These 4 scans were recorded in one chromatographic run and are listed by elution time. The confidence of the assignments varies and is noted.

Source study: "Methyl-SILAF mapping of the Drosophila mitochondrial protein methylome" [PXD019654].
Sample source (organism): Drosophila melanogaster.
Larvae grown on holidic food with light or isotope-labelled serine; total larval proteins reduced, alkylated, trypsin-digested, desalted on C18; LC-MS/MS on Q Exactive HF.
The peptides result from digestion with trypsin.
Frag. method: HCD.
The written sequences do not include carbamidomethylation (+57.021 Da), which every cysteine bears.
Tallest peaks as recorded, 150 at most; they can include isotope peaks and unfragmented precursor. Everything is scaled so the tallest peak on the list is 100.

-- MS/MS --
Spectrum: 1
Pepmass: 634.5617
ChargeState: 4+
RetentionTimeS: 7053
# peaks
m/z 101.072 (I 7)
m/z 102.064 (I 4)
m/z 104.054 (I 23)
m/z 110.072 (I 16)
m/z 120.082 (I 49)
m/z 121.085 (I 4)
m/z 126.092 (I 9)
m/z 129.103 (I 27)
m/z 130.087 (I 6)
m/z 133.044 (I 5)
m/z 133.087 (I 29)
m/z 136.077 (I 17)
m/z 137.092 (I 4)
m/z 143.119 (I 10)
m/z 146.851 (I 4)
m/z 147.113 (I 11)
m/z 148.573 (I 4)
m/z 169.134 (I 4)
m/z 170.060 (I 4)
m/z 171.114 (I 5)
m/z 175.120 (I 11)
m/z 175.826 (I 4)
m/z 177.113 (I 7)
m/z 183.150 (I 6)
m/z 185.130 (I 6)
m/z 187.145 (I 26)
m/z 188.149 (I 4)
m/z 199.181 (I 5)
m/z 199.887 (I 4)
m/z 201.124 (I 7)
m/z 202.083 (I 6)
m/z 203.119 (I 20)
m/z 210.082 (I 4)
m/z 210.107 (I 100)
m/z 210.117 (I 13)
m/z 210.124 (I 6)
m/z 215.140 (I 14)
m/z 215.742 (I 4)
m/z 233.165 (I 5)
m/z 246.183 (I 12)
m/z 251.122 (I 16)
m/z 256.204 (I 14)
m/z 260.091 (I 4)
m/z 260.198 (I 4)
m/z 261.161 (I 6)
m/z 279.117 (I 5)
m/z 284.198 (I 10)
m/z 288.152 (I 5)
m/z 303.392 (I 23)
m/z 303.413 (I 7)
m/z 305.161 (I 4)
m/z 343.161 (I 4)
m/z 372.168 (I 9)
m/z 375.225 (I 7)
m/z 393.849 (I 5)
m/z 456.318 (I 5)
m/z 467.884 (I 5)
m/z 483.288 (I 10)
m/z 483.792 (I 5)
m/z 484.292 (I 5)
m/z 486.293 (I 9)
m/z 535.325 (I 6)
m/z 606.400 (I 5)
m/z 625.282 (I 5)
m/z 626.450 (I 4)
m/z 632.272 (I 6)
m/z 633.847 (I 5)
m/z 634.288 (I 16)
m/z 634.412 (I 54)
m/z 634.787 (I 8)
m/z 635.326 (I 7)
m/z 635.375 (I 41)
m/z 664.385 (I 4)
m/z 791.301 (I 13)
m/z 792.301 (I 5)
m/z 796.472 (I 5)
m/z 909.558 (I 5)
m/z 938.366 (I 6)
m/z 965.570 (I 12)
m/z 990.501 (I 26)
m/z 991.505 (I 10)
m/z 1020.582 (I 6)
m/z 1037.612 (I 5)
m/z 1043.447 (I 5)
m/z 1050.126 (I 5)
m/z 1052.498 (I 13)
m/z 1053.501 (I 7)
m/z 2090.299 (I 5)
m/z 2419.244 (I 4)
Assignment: AYHAGMCFMNSNLQLVQHSVKV as its M+1 isotope [highly likely]
Assignments: immonium Q at 101.072 | immonium M at 104.054 | immonium H at 110.072 | immonium F at 120.082 | immonium F iso1 at 121.085 | immonium C(cam) at 133.044 | immonium Y at 136.077 | y2 at 246.183 | b3 at 372.168 | b7 at 791.301 | b7 iso1 at 792.301 | y7 at 796.472 | y8 at 909.558 | b8 at 938.366 | y9-NH3 at 1020.582 | y9 at 1037.612

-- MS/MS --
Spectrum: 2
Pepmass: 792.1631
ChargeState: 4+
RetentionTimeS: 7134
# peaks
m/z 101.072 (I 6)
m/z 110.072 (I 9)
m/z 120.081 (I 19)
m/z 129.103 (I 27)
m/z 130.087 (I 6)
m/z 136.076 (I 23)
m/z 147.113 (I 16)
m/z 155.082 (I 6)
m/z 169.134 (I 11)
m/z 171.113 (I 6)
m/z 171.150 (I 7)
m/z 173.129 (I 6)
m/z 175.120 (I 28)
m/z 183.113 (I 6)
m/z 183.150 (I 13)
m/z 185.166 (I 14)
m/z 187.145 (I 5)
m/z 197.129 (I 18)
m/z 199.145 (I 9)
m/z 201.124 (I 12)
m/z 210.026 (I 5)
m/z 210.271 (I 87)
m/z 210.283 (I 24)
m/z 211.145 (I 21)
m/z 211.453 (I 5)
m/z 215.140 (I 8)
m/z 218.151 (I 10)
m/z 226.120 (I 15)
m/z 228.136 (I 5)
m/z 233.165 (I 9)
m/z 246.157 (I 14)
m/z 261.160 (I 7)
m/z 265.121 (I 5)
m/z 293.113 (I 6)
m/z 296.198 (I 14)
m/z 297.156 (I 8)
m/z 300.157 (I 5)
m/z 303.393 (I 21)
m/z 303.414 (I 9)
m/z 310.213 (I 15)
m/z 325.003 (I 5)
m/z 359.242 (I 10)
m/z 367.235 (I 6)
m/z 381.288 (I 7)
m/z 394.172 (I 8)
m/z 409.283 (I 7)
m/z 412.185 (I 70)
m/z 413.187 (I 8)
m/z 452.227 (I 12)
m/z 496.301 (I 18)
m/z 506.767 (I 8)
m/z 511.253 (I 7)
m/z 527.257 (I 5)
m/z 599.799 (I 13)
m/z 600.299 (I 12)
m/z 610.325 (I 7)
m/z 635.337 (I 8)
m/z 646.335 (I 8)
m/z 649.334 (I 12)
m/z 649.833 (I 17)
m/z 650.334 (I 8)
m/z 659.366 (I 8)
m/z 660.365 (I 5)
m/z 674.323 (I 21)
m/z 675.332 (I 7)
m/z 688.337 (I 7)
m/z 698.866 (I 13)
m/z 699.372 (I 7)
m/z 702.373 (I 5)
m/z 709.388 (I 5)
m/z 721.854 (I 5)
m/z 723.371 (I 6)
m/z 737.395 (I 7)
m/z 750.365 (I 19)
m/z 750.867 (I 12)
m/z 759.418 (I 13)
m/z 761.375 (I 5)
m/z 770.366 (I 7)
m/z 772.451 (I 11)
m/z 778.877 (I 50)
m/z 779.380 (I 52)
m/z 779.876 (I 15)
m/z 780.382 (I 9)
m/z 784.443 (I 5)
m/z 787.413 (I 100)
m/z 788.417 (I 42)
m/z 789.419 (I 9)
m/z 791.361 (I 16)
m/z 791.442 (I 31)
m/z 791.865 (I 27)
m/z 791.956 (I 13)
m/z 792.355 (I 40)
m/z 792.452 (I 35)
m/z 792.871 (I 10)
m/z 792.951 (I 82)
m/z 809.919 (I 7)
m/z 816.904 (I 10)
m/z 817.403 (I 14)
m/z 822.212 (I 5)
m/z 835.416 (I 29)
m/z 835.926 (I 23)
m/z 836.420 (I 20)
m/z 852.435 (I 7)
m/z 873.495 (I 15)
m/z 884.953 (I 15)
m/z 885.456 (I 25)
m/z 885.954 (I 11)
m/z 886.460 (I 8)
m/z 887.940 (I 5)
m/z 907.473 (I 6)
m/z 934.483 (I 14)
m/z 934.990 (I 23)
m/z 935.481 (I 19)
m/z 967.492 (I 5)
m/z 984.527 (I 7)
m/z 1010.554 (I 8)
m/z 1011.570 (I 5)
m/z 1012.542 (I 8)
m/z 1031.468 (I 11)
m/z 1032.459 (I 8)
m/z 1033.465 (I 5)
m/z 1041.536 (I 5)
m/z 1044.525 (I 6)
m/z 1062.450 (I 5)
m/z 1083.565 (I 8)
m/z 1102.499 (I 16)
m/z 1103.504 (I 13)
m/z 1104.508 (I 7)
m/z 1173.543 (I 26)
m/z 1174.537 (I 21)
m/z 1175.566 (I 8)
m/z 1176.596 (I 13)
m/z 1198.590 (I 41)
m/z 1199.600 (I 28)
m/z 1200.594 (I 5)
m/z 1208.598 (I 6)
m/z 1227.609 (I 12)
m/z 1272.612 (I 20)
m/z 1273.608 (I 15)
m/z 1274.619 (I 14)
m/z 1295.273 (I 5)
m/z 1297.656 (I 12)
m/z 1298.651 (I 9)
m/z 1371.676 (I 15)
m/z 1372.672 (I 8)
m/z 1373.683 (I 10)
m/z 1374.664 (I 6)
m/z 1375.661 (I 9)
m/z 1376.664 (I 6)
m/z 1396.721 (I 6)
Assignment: REPSGFLPGAADVVVIGGGSAGCHTLYHLAR as its M+1 isotope [almost certain]
Assignments: immonium H at 110.072 | immonium F at 120.081 | immonium Y at 136.076 | y1 at 175.120 | int(PGA) at 226.120 | int(IGG) at 228.136 | y2 at 246.157 | int(PGAA) at 297.156 | y3 at 359.242 | int(PGAAD) at 412.185 | int(PGAAD) iso1 at 413.187 | b4-H2O at 452.227 | y4 at 496.301 | b10²⁺ at 506.767 | int(PGAADV) at 511.253 | b5 at 527.257 | b12²⁺ at 599.799 | b12²⁺ iso1 at 600.299 | a6 at 646.335 | b13²⁺ at 649.334 | y11²⁺ at 649.833 | y11²⁺ iso1 at 650.334 | y5 at 659.366 | y5 iso1 at 660.365 | b6 at 674.323 | b6 iso1 at 675.332 | b14²⁺ at 698.866 | b14²⁺ iso1 at 699.372 | y13²⁺ at 721.854 | y14²⁺ at 750.365 | y14²⁺ iso1 at 750.867 | a7 at 759.418 | y15-NH3²⁺ at 770.366 | y6 at 772.451 | y15²⁺ at 778.877 | y15²⁺ iso1 at 779.380 | y15²⁺ iso2 at 779.876 | y15²⁺ iso3 at 780.382 | b7 at 787.413 | b7 iso1 at 788.417 | b7 iso2 at 789.419 | y16²⁺ at 835.416 | y7 at 873.495 | y17²⁺ at 884.953 | y17²⁺ iso1 at 885.456 | y17²⁺ iso2 at 885.954 | y17²⁺ iso3 at 886.460 | y18²⁺ at 934.483 | y18²⁺ iso1 at 934.990 | y8 at 1010.554 | y20²⁺ at 1041.536 | b11 at 1083.565 | b12 at 1198.590 | b12 iso1 at 1199.600 | b12 iso2 at 1200.594 | y10 at 1227.609 | b13 at 1297.656 | b13 iso1 at 1298.651 | b14 at 1396.721

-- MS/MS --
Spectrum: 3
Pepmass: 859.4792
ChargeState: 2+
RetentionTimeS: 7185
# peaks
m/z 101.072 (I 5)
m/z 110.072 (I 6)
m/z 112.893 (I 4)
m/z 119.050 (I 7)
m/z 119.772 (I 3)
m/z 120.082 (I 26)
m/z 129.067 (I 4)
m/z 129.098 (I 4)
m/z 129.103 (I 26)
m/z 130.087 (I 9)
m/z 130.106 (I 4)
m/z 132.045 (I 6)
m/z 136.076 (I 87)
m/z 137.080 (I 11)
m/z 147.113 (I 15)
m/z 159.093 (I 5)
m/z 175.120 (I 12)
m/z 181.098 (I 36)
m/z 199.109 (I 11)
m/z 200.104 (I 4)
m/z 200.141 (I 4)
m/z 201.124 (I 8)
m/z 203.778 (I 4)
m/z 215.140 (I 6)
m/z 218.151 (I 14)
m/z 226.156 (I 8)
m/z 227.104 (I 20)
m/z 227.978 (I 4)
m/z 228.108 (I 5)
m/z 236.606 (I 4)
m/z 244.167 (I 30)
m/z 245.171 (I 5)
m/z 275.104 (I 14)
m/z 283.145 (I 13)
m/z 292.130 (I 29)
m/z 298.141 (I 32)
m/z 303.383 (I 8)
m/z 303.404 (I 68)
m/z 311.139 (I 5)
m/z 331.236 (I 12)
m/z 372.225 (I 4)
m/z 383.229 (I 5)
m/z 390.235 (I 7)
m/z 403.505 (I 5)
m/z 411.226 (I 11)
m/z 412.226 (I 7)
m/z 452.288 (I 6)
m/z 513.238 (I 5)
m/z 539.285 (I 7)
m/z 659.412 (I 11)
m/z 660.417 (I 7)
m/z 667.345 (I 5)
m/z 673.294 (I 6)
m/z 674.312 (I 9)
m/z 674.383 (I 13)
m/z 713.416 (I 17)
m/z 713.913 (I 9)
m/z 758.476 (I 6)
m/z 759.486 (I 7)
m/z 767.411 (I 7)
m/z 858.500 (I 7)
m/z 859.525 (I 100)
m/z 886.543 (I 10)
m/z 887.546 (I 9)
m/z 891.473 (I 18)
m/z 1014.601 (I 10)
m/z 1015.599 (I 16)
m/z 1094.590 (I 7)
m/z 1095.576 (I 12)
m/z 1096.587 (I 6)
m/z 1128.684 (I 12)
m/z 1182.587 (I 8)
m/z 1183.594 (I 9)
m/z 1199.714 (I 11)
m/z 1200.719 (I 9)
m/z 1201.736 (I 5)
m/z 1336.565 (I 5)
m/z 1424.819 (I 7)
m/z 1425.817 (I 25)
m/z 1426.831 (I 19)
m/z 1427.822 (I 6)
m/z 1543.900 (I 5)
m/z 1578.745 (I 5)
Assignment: YQPEALQ[Deamidated]QVTQVLAK as its M+1 isotope [more likely than not]; YQPEALQQVTQVLAK as its M+2 isotope [less likely]
Either deamidation, or the instrument picked a heavier isotope.
Assignments for the leading candidate: immonium Q at 101.072 | y1-H2O at 129.103 | y1-NH3 at 130.087 | y1-H2O iso1 at 130.106 | immonium Y at 136.076 | immonium Y iso1 at 137.080 | y1 at 147.113 | y2-H2O at 200.141 | y2-NH3 at 201.124 | y2 at 218.151 | b2-NH3 at 275.104 | b2 at 292.130 | int(PEA) at 298.141 | y3 at 331.236 | int(PEAL) at 411.226 | y6 at 659.412 | y6 iso1 at 660.417 | y7 at 758.476 | y7 iso1 at 759.486 | y8 at 886.543 | y8 iso1 at 887.546 | y10 at 1128.684 | y11 at 1199.714 | y11 iso1 at 1200.719 | y13 at 1425.817 | y13 iso1 at 1426.831

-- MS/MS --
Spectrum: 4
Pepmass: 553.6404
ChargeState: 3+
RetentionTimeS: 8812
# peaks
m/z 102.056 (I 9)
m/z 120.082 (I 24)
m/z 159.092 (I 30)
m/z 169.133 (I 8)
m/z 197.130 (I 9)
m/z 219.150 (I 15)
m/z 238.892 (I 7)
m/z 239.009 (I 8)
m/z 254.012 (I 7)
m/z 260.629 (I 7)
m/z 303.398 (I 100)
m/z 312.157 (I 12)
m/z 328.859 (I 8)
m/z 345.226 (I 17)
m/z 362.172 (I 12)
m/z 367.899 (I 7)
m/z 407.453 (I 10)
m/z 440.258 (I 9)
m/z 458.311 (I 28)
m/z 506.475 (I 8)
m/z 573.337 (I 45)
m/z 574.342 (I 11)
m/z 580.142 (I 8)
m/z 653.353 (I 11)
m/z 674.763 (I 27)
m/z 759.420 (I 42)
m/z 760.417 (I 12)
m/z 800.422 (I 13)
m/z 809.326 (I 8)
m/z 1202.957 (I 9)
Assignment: FVDPVLEVWDIIGR as its M+1 isotope [highly likely]
Assignments: immonium E at 102.056 | immonium F at 120.082 | immonium W at 159.092 | int(PV-CO) at 169.133 | int(PV) at 197.130 | a2 at 219.150 | int(VDP) at 312.157 | y3 at 345.226 | b3 at 362.172 | y4 at 458.311 | y5 at 573.337 | y5 iso1 at 574.342 | y6 at 759.420 | y6 iso1 at 760.417 | b7 at 800.422